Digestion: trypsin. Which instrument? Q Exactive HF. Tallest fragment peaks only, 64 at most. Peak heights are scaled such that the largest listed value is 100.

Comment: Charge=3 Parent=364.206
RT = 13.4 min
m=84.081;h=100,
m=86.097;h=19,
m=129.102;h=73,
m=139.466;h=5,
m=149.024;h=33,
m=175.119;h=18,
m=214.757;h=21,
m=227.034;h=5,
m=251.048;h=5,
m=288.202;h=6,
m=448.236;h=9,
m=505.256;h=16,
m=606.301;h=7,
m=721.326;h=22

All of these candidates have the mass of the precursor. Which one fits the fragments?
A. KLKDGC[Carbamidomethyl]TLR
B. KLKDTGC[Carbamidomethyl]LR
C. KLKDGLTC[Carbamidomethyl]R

Option B.

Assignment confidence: 99%
Matched peaks:
- imm(K-NH3), 84.08
- y(6), 721.33
- imm(L/I), 86.10
- y(1), 175.12
- y(4), 505.26
- y(3), 448.24
- y(5), 606.30
- y(2), 288.20